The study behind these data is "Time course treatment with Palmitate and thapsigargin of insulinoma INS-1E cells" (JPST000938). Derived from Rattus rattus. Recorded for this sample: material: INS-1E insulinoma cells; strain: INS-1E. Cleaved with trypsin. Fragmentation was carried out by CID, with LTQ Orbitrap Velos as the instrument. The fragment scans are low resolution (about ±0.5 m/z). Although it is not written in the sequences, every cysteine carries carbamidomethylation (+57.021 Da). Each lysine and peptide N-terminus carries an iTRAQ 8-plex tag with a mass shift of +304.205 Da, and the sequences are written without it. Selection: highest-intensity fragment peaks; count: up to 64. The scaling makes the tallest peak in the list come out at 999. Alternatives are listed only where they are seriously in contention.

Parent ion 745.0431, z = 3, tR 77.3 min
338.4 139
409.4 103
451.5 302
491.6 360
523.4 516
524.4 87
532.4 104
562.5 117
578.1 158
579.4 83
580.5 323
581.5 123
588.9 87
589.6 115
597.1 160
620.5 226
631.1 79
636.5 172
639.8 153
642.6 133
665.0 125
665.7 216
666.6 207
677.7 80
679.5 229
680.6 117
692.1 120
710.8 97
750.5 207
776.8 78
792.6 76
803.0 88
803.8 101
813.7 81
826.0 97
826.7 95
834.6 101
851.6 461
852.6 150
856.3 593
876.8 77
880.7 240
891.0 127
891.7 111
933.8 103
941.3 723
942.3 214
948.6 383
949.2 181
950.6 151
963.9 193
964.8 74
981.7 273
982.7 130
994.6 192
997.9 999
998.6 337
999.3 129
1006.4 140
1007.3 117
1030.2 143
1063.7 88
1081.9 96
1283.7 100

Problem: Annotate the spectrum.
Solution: 338.4 y2, 409.4 y3, 523.4 y4, 524.4 y4 13C, 620.5 b3 or y10++, 636.5 y5, 642.6 b8++, 677.7 y11++, 692.1 b9++, 750.5 y6, 834.6 y7-NH3, 851.6 y7, 852.6 y7 13C, 856.3 b12++, 880.7 b5, 948.6 b14++, 950.6 y8, 994.6 b6, 1030.2 b15++

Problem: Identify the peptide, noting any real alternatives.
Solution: {"SLDLFNCEVTNLNAYR": 0.99}